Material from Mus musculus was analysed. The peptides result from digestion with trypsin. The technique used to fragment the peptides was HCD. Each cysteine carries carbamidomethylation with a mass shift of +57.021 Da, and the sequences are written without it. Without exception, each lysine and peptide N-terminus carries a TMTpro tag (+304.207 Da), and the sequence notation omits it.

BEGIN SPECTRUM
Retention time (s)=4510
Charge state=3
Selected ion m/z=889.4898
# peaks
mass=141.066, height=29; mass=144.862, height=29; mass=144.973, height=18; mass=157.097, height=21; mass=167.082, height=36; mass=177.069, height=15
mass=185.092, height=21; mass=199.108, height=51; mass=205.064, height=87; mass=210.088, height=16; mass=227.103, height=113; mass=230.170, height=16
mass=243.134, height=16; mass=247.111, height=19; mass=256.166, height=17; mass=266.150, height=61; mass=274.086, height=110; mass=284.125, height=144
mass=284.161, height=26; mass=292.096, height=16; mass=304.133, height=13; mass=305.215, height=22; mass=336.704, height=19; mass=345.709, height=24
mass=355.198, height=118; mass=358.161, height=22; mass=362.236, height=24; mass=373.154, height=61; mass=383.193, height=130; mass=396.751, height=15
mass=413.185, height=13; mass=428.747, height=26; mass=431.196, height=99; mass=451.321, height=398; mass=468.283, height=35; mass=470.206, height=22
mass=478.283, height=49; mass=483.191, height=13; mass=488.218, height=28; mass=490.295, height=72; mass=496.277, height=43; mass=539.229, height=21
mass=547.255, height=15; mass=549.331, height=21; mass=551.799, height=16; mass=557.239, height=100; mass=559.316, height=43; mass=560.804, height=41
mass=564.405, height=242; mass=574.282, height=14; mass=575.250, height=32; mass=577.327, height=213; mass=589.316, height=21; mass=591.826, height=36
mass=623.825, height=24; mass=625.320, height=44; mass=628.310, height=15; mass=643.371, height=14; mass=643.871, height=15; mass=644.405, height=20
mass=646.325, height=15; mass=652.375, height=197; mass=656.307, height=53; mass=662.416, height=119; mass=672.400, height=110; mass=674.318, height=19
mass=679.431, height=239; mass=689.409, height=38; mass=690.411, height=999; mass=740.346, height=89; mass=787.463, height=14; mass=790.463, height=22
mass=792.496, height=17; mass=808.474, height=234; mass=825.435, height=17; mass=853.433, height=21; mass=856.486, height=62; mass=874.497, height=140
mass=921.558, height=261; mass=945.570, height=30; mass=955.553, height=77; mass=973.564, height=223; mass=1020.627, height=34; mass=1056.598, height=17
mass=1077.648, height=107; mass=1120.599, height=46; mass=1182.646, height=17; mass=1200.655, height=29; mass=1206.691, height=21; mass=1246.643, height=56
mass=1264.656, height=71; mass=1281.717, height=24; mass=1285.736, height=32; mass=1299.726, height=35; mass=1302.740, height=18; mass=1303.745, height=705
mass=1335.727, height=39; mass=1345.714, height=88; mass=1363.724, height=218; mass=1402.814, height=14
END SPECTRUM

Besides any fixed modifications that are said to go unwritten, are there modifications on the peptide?
Modified: yes (oxidation on M8).

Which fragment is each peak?
y1 451.321
y2 564.405
y3 679.431
y4 808.474
y5 921.558
y6 1020.627
y7 1077.648
y8 1206.691
y9 1303.745
y9^2 652.375
y10 1402.814
b1 362.236
b2 490.295
b3 577.327
b4 690.411
b5 787.463
b6 874.497
b7 973.564
b8 1120.599
b10 1264.656
b11 1363.724
y4-18 790.463
y9-18 1285.736
y9-18^2 643.371
b3-18 559.316
b4-18 672.400
b6-18 856.486
b7-18 955.553
b8-64 1056.598
b10-64 1200.655
b10-18 1246.643
b11-64 1299.726
b11-18 1345.714
a3 549.331
a4 662.416
a7 945.570
a11 1335.727
internal-GV 157.097
internal-PS-18 167.082
internal-M(ox)G-28 177.069
internal-PS 185.092
internal-PE-28 199.108
internal-M(ox)G 205.064
internal-PE 227.103
internal-LE 243.134
internal-VM(ox) 247.111
internal-PSV-18 266.150
internal-M(ox)GS-18 274.086
internal-PEG 284.125
internal-PSV 284.161
internal-M(ox)GS 292.096
internal-VM(ox)G 304.133
internal-LED 358.161
internal-VPEG 383.193
internal-PSVM(ox) 431.196
internal-PSVM(ox)G 488.218
internal-PEGVL 496.277
internal-PSVM(ox)GS 575.250
internal-PEGVLE 625.320
cleaved tag 305.215
y9-18^2 isotope 643.871

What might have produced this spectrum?
GQSLPSVM(ox)GSVPEGVLEDIK, 99%

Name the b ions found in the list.
b1, b2, b3, b4, b5, b6, b7, b8, b10 and b11.

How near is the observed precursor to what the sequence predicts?
The calculated value is m/z 889.4904, and the resulting error is -0.7 ppm.